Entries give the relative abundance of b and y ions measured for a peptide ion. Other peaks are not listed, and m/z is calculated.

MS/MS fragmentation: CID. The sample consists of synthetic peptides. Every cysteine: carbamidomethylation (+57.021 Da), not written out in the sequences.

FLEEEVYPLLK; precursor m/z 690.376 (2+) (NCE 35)
(260.197, 6) "y2"
(261.160, 21) "b2"
(366.736, 1) "y6++"
(373.281, 4) "y3"
(390.202, 13) "b3"
(431.258, 4) "y7++"
(470.334, 77) "y4"
(495.779, 4) "y8++"
(519.245, 16) "b4"
(616.842, 14) "y10++"
(633.397, 100) "y5"
(648.288, 34) "b5"
(732.465, 44) "y6"
(747.356, 35) "b6"
(861.508, 40) "y7"
(910.419, 40) "b7"
(990.551, 46) "y8"
(1007.472, 4) "b8"
(1119.593, 70) "y9"
(1120.556, 31) "b9"
(1232.677, 4) "y10"
(1233.640, 19) "b10"

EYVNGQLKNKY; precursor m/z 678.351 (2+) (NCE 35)
(293.113, 22) "b2"
(310.176, 9) "y2"
(392.182, 4) "b3"
(397.232, 1) "y6++"
(424.219, 22) "y3"
(425.743, 3) "y7++"
(466.745, 3) "b8++"
(482.764, 6) "y8++"
(506.225, 7) "b4"
(523.767, 12) "b9++"
(532.298, 29) "y9++"
(552.314, 18) "y4"
(563.246, 10) "b5"
(587.814, 100) "b10++"
(613.830, 23) "y10++"
(665.398, 13) "y5"
(691.305, 3) "b6"
(793.457, 4) "y6"
(804.389, 6) "b7"
(850.478, 16) "y7"
(932.484, 5) "b8"
(964.521, 19) "y8"
(1046.526, 13) "b9"
(1063.589, 8) "y9"
(1174.621, 3) "b10"
(1226.653, 3) "y10"

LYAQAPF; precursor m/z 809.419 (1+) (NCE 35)
(263.139, 4) "y2"
(277.155, 2) "b2"
(334.176, 4) "y3"
(348.192, 9) "b3"
(462.235, 4) "y4"
(476.250, 7) "b4"
(533.272, 4) "y5"
(547.287, 100) "b5"
(644.340, 12) "b6"

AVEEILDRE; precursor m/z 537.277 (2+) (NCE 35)
(171.113, 30) "b2"
(300.155, 12) "b3"
(304.162, 41) "y2"
(323.182, 6) "y5++"
(387.703, 5) "y6++"
(419.188, 90) "y3"
(429.198, 40) "b4"
(452.225, 52) "y7++"
(463.751, 99) "b8++"
(501.759, 18) "y8++"
(532.273, 45) "y4"
(542.282, 7) "b5"
(645.357, 48) "y5"
(655.366, 55) "b6"
(770.393, 16) "b7"
(774.399, 39) "y6"
(903.442, 63) "y7"
(926.494, 100) "b8"

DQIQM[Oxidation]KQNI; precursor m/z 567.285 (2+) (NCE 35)
(244.093, 18) "b2"
(246.145, 10) "y2"
(357.177, 18) "b3"
(374.203, 3) "y3"
(380.687, 3) "b6++"
(389.200, 4) "y6++"
(444.716, 7) "b7++"
(445.742, 10) "y7++"
(485.235, 16) "b4"
(501.737, 68) "b8++"
(502.298, 100) "y4"
(509.771, 9) "y8++"
(632.271, 13) "b5"
(649.334, 15) "y5"
(760.366, 12) "b6"
(777.392, 22) "y6"
(888.424, 17) "b7"
(890.476, 14) "y7"
(1002.467, 2) "b8"

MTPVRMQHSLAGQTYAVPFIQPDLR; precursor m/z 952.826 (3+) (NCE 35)
(288.203, 3) "y2"
(358.683, 1) "b6++"
(403.230, 1) "y3"
(429.217, 2) "b4"
(493.277, 3) "y8++"
(500.283, 5) "y4"
(534.758, 3) "b9++"
(542.811, 1) "y9++"
(578.330, 3) "y10++"
(585.318, 3) "b5"
(591.300, 3) "b10++"
(626.818, 6) "b11++"
(628.341, 7) "y5"
(655.329, 3) "b12++"
(659.861, 2) "y11++"
(710.385, 3) "y12++"
(716.358, 4) "b6"
(719.358, 12) "b13++"
(741.425, 5) "y6"
(769.882, 9) "b14++"
(774.414, 8) "y13++"
(802.925, 3) "y14++"
(838.444, 9) "y15++"
(844.417, 9) "b7"
(851.414, 14) "b15++"
(886.932, 51) "b16++"
(888.494, 30) "y7"
(894.986, 8) "y16++"
(936.466, 100) "b17++"
(938.502, 15) "y17++"
(981.476, 4) "b8"
(984.993, 3) "b18++"
(985.547, 72) "y8"
(1058.527, 3) "b19++"
(1068.508, 3) "b9"
(1084.615, 11) "y9"
(1115.069, 4) "b20++"
(1136.581, 2) "y20++"
(1155.652, 12) "y10"
(1179.098, 17) "b21++"
(1181.592, 4) "b10"
(1214.631, 4) "y21++"
(1227.625, 2) "b22++"
(1252.629, 4) "b11"
(1264.166, 2) "y22++"
(1285.138, 9) "b23++"
(1309.650, 2) "b12"
(1312.692, 3) "y23++"
(1318.715, 6) "y11"
(1341.680, 2) "b24++"
(1363.216, 2) "y24++"
(1419.763, 4) "y12"
(1547.822, 2) "y13"
(1604.843, 2) "y14"
(1675.880, 1) "y15"
(1871.926, 1) "b17"